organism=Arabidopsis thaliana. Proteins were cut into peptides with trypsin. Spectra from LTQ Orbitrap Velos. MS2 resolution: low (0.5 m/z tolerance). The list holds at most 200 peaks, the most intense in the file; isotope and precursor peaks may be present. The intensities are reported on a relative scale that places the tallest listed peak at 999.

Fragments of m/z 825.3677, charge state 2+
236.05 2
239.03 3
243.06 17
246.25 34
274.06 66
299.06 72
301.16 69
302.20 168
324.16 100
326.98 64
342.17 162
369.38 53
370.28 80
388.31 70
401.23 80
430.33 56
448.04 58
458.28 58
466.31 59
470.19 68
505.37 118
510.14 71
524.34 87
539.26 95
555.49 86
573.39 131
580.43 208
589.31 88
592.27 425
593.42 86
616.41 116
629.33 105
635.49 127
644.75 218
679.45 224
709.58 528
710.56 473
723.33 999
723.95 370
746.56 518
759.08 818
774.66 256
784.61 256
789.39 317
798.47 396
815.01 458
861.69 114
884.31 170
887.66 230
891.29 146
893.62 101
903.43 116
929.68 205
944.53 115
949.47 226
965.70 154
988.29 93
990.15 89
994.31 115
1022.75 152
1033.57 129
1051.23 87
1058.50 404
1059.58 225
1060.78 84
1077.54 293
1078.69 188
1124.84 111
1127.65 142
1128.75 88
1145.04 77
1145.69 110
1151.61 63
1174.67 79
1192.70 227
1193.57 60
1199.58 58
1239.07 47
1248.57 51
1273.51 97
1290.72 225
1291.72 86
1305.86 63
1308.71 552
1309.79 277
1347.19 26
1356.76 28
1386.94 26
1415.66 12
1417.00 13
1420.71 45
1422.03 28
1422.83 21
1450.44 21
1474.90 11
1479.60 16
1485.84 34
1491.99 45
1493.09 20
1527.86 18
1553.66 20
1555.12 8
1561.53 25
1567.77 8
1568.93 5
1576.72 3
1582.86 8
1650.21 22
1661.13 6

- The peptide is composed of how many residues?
  15 amino acid residues.

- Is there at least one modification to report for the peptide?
  No modifications to list.

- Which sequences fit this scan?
  SAADLDKDLESYHAD
Chance of being right: 99%
Other contenders: none found

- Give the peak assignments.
  342.17 -> y3; 505.37 -> y4; 592.27 -> y5; 949.47 -> y8; 1077.54 -> y9; 539.26 -> y9²⁺; 1192.70 -> y10; 1420.71 -> y12; 746.56 -> y13²⁺; 458.28 -> b5; 573.39 -> b6; 929.68 -> b9; 1058.50 -> b10; 1145.69 -> b11; 1308.71 -> b12; 723.33 -> b13²⁺; 759.08 -> b14²⁺; 324.16 -> y3-H2O; 466.31 -> y8-H2O²⁺; 1174.67 -> y10-H2O; 798.47 -> b8-H2O; 1127.65 -> b11-H2O; 1290.72 -> b12-H2O; 430.33 -> a5; 593.42 -> y5 M+1; 1078.69 -> y9 M+1; 1128.75 -> b11-H2O M+1; 1193.57 -> y10 M+1; 1291.72 -> b12-H2O M+1; 1309.79 -> b12 M+1

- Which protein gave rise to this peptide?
  THO complex subunit 4D (ALY4, Q6NQ72), residues 269 to 283; it is shared, with other genes numbering 2.

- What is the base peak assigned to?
  The peak at m/z 723.33 is b13²⁺: the first 13 residues (SAADLDKDLESYH), charge 2+.